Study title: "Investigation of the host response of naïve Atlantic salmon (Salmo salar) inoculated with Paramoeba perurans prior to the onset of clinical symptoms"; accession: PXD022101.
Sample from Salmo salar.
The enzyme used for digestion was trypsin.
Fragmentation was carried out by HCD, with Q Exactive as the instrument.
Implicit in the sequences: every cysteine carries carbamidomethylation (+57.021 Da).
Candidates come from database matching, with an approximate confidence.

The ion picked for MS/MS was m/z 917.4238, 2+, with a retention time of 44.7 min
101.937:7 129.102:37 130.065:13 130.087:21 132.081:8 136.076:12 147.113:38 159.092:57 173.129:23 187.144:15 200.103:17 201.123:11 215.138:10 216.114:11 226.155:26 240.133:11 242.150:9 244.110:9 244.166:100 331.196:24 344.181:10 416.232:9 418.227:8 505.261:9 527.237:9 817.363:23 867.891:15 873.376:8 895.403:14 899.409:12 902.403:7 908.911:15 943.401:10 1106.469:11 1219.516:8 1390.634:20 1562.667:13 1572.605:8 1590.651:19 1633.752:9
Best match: VTGWGNLYETWSSSPK and a sodium ion in place of a proton (+21.982 Da), position not fixed by the fragments
Probability: 0.90
Neutral mass: 1832.833 Da
Fragment ions: 129.102 [y1-H2O]; 130.087 [y1-NH3]; 136.076 [Y immonium]; 147.113 [y1]; 159.092 [W immonium]; 173.129 [a2]; 201.123 [b2]; 216.114 [internal GW-CO]; 226.155 [y2-H2O]; 240.133 [b3-H2O]; 244.110 [internal GW]; 244.166 [y2]; 331.196 [y3]; 418.227 [y4]; 505.261 [y5]; 817.363 [y14^2]; 867.891 [y15^2]; 908.911 [precursor-NH3^2]; 943.401 [y8]; 1106.469 [y9]; 1390.634 [y12]; 1633.752 [y14]